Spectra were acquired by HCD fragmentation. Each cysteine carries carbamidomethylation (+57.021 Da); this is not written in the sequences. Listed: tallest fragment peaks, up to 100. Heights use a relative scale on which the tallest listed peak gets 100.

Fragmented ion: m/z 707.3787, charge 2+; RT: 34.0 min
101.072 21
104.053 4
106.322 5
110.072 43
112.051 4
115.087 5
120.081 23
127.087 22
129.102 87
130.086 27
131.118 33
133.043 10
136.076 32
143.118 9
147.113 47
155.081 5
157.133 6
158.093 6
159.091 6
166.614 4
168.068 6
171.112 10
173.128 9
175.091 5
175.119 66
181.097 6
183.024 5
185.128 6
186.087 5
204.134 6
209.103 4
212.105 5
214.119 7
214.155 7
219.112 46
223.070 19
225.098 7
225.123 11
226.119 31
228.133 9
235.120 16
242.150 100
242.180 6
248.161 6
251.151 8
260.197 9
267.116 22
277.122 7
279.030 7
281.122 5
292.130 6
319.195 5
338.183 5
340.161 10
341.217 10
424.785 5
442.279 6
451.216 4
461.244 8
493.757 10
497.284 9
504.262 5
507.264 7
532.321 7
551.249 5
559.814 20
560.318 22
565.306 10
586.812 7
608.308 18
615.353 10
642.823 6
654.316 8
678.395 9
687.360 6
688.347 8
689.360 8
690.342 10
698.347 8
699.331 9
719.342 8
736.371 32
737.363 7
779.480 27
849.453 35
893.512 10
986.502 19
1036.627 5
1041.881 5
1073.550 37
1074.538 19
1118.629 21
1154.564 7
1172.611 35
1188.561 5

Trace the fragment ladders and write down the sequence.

The neutral mass of the precursor (m/z 707.3787, 2+) is 1412.743 Da.

Here is the y series, read from the C-terminus and starting from water plus a proton (19.018):
y1 147.113: +128.095 = K
y2 260.197: +113.084 = L/I
y4 507.264: +247.067 = a gap that fits C(+57.02) + S (order open)
y5 608.308: +101.044 = T
y6 736.371: +128.063 = Q
y7 849.453: +113.082 = L/I
y8 986.502: +137.049 = H
y9 1073.550: +87.048 = S
y10 1172.611: +99.061 = V
Gap from the last y ion to MH+: 241.14 = a gap that fits L/I + Q (order open)

Beginning at a proton (1.007), read the b ions from the N-terminus:
b2 242.150: +241.143 = a gap that fits L/I + Q (order open)
b3 341.217: +99.067 = V
b5 565.306: +224.089 = a gap that fits H + S (order open)
b6 678.395: +113.089 = L/I
b ion 1154.564: +476.169 = unidentified residues
Interval from the last b ion to the full peptide (MH+ less H2O): 241.18 = a gap that fits K + L/I (order open)

Partial sequence: <241.143>VSHLQT<247.067>LK. L stands for leucine or isoleucine, which have the same mass.

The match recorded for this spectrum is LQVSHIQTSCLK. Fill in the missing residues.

241.143: LQ, 241.143 by calculation
247.067: SC[Carbamidomethyl], 247.063 by calculation
Calculated mass 1412.745 Da; observed 1412.743 Da.

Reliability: very strong
Fragment annotation: {"y1": 147.11, "y2": 260.20, "y4": 507.26, "y5": 608.31, "y6": 736.37, "y7": 849.45, "y8": 986.50, "y8^2": 493.76, "y9": 1073.55, "y10": 1172.61, "y10^2": 586.81, "b2": 242.15, "b3": 341.22, "b5": 565.31, "b6": 678.40, "b10": 1154.56, "y1-H2O": 129.10, "y1-NH3": 130.09, "y6-NH3": 719.34, "b2-NH3": 225.12, "a2": 214.16, "SHI internal": 338.18, "Q immonium": 101.07, "H immonium": 110.07, "C(cam) immonium": 133.04}